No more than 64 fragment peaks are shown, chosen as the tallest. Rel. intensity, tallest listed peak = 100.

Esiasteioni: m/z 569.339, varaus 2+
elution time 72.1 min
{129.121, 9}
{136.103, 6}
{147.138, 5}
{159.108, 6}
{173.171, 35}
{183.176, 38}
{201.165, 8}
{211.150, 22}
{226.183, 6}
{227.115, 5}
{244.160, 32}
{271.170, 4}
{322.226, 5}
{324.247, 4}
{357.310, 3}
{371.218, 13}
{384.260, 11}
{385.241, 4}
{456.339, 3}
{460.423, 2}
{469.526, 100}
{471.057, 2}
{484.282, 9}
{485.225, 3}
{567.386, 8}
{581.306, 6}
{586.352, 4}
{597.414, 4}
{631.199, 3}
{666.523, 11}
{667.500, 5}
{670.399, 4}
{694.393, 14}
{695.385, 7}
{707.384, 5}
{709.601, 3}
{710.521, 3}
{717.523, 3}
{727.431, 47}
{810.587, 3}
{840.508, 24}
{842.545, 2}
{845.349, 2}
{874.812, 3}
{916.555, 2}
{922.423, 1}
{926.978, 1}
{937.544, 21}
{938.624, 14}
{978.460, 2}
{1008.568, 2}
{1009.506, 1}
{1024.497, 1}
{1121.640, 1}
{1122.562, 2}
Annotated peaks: y2 +PK (244.160) | y5 +PLL (567.386) | y6 +C (670.399) | y7 +G (727.431) | y8 +L (840.508) | y9 +P (937.544) | PLGCPL internal (581.306)
First choice: SIPLGCPLLPK
P(correct): 99%
Next best: -
Modifications: none
Share of listed intensity explained: 26%
Backbone bonds with an ion: 6 of 10
Protein's organism: Mus musculus
Precursor neutral mass: 1136.663 Da

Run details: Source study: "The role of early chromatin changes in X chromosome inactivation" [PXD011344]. Species of origin: Mus musculus. The sample: strain: TX1072 female embryonic stem cell line or derived clone; material: embryonic stem cell nuclear extract; extract: anti-FLAG immunoprecipitation, on-bead digest. The digest was prepared with trypsin. Instrument and fragmentation method: Orbitrap Fusion, HCD.